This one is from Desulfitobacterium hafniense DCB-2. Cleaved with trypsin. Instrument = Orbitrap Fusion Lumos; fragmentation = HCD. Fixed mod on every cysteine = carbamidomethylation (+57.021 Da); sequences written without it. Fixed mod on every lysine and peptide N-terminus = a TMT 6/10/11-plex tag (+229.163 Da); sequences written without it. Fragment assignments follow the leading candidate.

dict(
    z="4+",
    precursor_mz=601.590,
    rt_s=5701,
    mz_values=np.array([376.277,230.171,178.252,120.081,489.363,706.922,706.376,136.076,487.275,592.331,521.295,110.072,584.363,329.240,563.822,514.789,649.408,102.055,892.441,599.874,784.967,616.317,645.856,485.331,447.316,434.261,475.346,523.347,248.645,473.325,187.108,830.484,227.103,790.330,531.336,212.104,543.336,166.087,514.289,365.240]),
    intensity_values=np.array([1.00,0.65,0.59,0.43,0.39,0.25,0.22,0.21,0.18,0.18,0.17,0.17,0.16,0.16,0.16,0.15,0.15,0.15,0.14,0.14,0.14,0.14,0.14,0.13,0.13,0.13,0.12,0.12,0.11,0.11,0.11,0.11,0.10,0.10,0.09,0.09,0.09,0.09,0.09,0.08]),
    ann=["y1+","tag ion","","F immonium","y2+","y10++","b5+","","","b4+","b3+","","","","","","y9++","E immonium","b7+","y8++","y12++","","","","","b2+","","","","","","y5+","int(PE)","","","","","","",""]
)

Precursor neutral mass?
2402.331 Da [(m/z − 1.00728) × 4].

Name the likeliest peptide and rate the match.
GFSANEGVDVVIRPEDLK (secure)

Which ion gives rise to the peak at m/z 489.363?
m/z 489.363, ion y2+, the last 2 residues (LK), charge 1+.